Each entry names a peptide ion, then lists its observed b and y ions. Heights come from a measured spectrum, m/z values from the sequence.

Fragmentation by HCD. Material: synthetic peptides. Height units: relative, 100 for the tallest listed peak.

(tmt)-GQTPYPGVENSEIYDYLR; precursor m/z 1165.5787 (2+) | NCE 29
175.119[36] (y1)
287.192[11] (b1)
288.203[6] (y2)
415.250[47] (b2)
451.266[88] (y3)
516.298[100] (b3)
566.293[7] (y4)
729.357[9] (y5)
776.414[98] (b5)
777.875[19] (y13(2+))
842.441[19] (y6)
930.488[6] (b7)
958.457[4] (y16(2+))
971.483[6] (y7)
1029.557[19] (b8)
1058.515[14] (y8)
1158.599[17] (b9)
1172.558[22] (y9)
1272.642[5] (b10)
1301.601[19] (y10)
1359.674[5] (b11)
1400.669[5] (y11)
1457.691[12] (y12)
1488.717[14] (b12)
1554.743[90] (y13)
1601.801[6] (b13)
1717.807[6] (y14)
1764.864[7] (b14)
1814.859[80] (y15)
1879.891[22] (b15)
1915.907[9] (y16)

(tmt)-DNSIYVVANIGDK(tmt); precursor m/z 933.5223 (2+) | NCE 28
345.197[22] (b1)
376.276[100] (y1)
459.240[14] (b2)
491.303[11] (y2)
546.272[24] (b3)
548.324[47] (y3)
659.356[42] (b4)
661.408[15] (y4)
775.451[34] (y5)
822.419[47] (b5)
846.488[58] (y6)
921.488[62] (b6)
945.557[55] (y7)
1020.556[52] (b7)
1044.625[21] (y8)
1091.593[20] (b8)
1205.636[16] (b9)
1207.688[38] (y9)
1318.720[14] (b10)
1320.772[7] (y10)
1490.769[33] (b12)

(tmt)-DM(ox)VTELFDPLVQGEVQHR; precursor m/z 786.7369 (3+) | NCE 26
175.119[8] (y1)
312.178[6] (y2)
345.197[6] (b1)
363.188[2] (y6(2+))
427.217[8] (y7(2+))
440.236[6] (y3)
476.752[17] (y8(2+))
539.305[10] (y4)
581.820[100] (y10(2+))
591.301[8] (b3)
639.333[15] (y11(2+))
668.347[6] (y5)
692.349[8] (b4)
725.369[50] (y6)
769.410[4] (y13(2+))
821.391[35] (b5)
853.427[67] (y7)
934.475[29] (b6)
952.496[35] (y8)
1065.580[8] (y9)
1081.544[19] (b7)
1092.546[4] (b17(2+))
1162.633[31] (y10)
1196.571[77] (b8)
1277.660[8] (y11)
1406.708[8] (b10)
1424.728[4] (y12)
1505.776[6] (b11)

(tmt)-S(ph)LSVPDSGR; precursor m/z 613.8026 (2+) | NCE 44
175.119[35] (y1)
232.140[5] (y2)
319.172[100] (y3)
397.169[6] (b1)
434.199[2] (y4)
531.252[13] (y5)
630.321[2] (y6)
717.353[4] (y7)
830.437[3] (y8)

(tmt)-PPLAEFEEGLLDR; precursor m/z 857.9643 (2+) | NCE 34
175.119[100] (y1)
290.146[5] (y2)
327.223[8] (b1)
403.230[3] (y3)
424.276[2] (b2)
516.314[4] (y4)
537.360[17] (b3)
573.336[48] (y5)
608.397[19] (b4)
694.856[2] (y12(2+))
702.378[27] (y6)
737.440[28] (b5)
831.421[4] (y7)
884.508[11] (b6)
978.489[15] (y8)
1013.551[19] (b7)
1107.532[6] (y9)
1142.593[16] (b8)
1178.569[7] (y10)
1199.615[12] (b9)
1291.653[3] (y11)
1312.699[9] (b10)
1388.706[26] (y12)
1425.783[3] (b11)
1540.810[14] (b12)

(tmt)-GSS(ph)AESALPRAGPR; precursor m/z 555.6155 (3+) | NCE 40
175.119[100] (y1)
272.172[21] (y2)
287.192[5] (b1)
327.196[11] (y6(2+))
329.193[6] (y3)
374.224[4] (b2)
383.738[5] (y7(2+))
400.230[11] (y4)
419.256[4] (y8(2+))
462.772[33] (y9(2+))
527.294[3] (y10(2+))
562.812[8] (y11(2+))
653.384[7] (y6)
741.302[3] (b5)

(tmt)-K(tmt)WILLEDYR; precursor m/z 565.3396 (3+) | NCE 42
175.119[22] (y1)
294.218[15] (b1(2+))
338.182[100] (y2)
387.257[23] (b2(2+))
443.799[28] (b3(2+))
453.209[4] (y3)
500.341[18] (b4(2+))
556.883[6] (b5(2+))
582.252[1] (y4)
587.428[5] (b1)
621.405[3] (b6(2+))
678.918[7] (b7(2+))
695.336[3] (y5)
773.507[2] (b2)
808.420[4] (y6)
886.591[1] (b3)
921.504[2] (y7)
1107.583[2] (y8)

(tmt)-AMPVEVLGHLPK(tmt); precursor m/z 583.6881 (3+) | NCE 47
237.168[2] (y2(2+))
301.207[25] (b1)
376.276[29] (y1)
432.248[54] (b2)
473.328[100] (y2)
529.301[4] (b3)
586.413[7] (y3)
628.369[16] (b4)
757.412[41] (b5)
780.493[1] (y5)
856.480[12] (b6)
969.564[4] (b7)
1026.586[6] (b8)

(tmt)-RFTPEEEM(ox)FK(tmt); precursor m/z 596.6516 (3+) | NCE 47
193.639[34] (b1(2+))
262.176[2] (y2(2+))
267.173[6] (b2(2+))
317.697[10] (b3(2+))
335.693[3] (y3(2+))
366.224[12] (b4(2+))
376.276[100] (y1)
386.271[29] (b1)
430.745[53] (b5(2+))
495.266[42] (b6(2+))
523.344[64] (y2)
533.340[12] (b2)
559.788[23] (b7(2+))
634.387[7] (b3)
670.380[2] (y3)
731.440[2] (b4)
799.422[4] (y4)
860.483[12] (b5)
928.465[2] (y5)
989.525[11] (b6)
1118.568[6] (b7)

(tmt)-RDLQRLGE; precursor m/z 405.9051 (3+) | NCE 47
148.060[36] (y1)
193.639[30] (b1(2+))
205.082[23] (y2)
251.153[100] (b2(2+))
307.695[13] (b3(2+))
371.724[43] (b4(2+))
386.271[9] (b1)
474.267[17] (y4)
501.298[10] (b2)
602.326[16] (y5)
614.382[15] (b3)
715.410[17] (y6)
742.441[19] (b4)
830.437[5] (y7)

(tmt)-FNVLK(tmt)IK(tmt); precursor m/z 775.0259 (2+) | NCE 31
376.276[100] (y1)
377.239[57] (b1)
480.355[13] (y4(2+))
489.360[54] (y2)
491.282[38] (b2)
529.889[12] (y5(2+))
530.850[32] (b5(2+))
586.910[31] (y6(2+))
587.392[61] (b6(2+))
590.350[60] (b3)
703.434[50] (b4)
846.618[60] (y3)
959.702[82] (y4)
1058.770[27] (y5)
1060.692[67] (b5)
1172.813[77] (y6)
1173.776[87] (b6)